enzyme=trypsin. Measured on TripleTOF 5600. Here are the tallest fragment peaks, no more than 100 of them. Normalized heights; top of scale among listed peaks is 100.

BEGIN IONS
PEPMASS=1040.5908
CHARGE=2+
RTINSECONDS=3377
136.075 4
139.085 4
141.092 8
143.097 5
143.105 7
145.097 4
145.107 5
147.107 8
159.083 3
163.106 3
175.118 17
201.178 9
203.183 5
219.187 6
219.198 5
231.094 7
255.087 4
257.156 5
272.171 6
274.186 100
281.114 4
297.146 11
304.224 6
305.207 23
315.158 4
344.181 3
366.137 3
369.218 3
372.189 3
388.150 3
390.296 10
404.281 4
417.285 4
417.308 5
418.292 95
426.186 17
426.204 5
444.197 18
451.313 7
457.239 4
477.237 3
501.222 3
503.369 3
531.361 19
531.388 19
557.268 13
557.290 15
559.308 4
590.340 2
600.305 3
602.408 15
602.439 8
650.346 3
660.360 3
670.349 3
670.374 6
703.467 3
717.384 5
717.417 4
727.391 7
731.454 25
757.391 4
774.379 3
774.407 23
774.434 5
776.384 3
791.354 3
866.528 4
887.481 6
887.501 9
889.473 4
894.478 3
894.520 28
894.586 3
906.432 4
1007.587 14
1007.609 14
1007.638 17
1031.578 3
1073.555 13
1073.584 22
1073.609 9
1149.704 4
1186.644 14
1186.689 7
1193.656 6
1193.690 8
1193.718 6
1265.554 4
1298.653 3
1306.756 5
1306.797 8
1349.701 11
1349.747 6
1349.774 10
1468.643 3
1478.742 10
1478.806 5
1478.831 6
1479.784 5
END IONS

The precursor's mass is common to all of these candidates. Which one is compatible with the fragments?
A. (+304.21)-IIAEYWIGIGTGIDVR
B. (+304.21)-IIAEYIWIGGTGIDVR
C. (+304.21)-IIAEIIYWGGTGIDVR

Option B, (+304.21)-IIAEYIWIGGTGIDVR. b and y ions matched in the spectrum: 14 for A, 18 for B and 12 for C.

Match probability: 0.99
Interpreted peaks: imm(Y) 136.075 | y1 175.118 | y2-NH3 257.156 | y2 274.186 | y3-NH3 372.189 | a1 390.296 | b1 418.292 | b2 531.388 | y5 559.308 | b3 602.408 | y6 660.360 | y7 717.384 | b4 731.454 | y8-NH3 757.391 | y8 774.407 | a5 866.528 | y9 887.501 | b5 894.520 | b6 1007.609 | parent-H2O++ 1031.578 | y10 1073.584 | y11 1186.644 | b7 1193.690 | b8 1306.756 | y12 1349.701 | y13 1478.742